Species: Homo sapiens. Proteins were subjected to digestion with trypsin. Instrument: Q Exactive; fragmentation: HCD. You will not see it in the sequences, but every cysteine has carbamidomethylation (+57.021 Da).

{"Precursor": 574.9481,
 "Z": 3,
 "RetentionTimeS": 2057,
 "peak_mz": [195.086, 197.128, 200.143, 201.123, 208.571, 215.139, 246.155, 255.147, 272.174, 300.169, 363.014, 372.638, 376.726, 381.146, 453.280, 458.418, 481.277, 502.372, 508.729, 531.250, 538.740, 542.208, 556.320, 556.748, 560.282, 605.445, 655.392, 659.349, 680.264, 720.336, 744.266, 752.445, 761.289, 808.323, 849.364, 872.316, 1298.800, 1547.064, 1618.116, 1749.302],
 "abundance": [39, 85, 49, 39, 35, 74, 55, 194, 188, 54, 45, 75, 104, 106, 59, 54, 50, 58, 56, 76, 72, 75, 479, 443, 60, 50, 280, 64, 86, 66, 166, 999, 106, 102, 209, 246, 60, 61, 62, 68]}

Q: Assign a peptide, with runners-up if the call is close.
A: M[Oxidation]QEHSDQVPVGNIPR
Certainty: 99%

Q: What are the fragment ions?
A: 197.128 is internal VP | 255.147 is y2-NH3 | 272.174 is y2 | 372.638 is b6++ | 376.726 is y7++ | 481.277 is internal PVGNI | 542.208 is b4 | 556.320 is y5 | 655.392 is y6 | 680.264 is b6-CH4SO | 744.266 is b6 | 752.445 is y7 | 808.323 is b7-CH4SO | 872.316 is b7

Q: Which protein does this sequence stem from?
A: DNA replication licensing factor MCM7 (MCM7, P33993), residues 237 to 251.

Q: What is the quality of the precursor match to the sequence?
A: From the calculated m/z, 574.9458, an error of +4.0 ppm follows.

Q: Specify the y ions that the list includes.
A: y2, y5, y6 and y7.

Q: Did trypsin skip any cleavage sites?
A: It has none.